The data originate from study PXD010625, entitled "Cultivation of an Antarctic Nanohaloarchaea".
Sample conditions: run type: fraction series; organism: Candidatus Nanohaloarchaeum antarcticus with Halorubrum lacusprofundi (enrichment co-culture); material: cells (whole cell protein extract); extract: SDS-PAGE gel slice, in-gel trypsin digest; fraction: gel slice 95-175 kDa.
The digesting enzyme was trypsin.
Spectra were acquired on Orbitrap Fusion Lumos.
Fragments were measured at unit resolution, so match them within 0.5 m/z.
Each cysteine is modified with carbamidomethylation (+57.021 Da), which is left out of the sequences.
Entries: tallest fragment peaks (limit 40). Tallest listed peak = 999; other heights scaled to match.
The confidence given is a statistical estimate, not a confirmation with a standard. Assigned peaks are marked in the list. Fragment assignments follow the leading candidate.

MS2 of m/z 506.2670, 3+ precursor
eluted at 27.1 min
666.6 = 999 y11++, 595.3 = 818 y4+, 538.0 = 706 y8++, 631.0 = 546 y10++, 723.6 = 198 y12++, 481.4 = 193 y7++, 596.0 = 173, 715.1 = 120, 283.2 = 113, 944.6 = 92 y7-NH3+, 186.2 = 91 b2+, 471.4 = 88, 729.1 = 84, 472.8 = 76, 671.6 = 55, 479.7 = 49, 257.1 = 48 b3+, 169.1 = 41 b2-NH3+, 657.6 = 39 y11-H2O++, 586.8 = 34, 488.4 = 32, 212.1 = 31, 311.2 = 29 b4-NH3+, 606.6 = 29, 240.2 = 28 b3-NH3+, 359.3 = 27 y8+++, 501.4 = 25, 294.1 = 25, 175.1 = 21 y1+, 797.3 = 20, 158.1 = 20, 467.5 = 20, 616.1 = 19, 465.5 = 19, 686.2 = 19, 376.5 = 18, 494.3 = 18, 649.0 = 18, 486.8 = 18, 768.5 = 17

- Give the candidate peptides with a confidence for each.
  1. ANAADLPIREQYR, 99%

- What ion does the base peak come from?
  m/z 666.6 represents y11++, namely the last 11 residues (AADLPIREQYR), charge 2+.

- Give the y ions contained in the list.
  y1, y4, y7, y8, y10, y11 and y12.